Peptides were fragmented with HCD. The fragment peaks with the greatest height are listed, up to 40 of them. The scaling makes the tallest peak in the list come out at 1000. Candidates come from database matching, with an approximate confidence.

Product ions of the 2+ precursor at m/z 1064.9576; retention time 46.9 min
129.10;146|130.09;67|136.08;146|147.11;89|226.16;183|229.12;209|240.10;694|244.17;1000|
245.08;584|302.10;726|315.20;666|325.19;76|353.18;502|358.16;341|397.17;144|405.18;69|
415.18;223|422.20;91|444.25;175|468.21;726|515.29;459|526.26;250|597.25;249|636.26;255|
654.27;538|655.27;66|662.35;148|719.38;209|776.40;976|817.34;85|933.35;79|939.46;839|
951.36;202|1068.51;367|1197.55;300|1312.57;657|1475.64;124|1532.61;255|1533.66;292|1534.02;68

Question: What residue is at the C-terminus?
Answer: Lysine, written K.

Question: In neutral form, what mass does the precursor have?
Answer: 2127.901 Da, where the mass equals 2 times (m/z − 1.00728).

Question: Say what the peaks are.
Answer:
147.11 → y1
244.17 → y2
315.20 → y3
444.25 → y4
515.29 → y5
662.35 → y6
719.38 → y7
776.40 → y8
939.46 → y9
1068.51 → y10
1197.55 → y11
1312.57 → y12
1475.64 → y13
240.10 → b2
353.18 → b3
468.21 → b4
597.25 → b5
654.27 → b6
817.34 → b7
129.10 → y1-H2O
130.09 → y1-NH3
226.16 → y2-H2O
636.26 → b6-H2O
325.19 → a3
229.12 → internal LD
245.08 → internal DE
302.10 → internal DEG
358.16 → internal LDE
405.18 → internal GFAE
415.18 → internal LDEG
136.08 → Y immonium

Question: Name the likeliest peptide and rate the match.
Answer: [Gln->pyro-Glu]-QQLDEGYDEEYGGFAEAPK (0.99)

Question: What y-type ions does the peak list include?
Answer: y1, y2, y3, y4, y5, y6, y7, y8, y9, y10, y11, y12 and y13.

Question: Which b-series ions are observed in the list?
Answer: b2, b3, b4, b5, b6 and b7.

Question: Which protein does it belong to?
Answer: Spermatogenesis-associated protein 20 (SPATA20, Q8TB22), residues 249 to 267.

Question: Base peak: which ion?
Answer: m/z 244.17: y2, the last 2 residues (PK), charge 1+.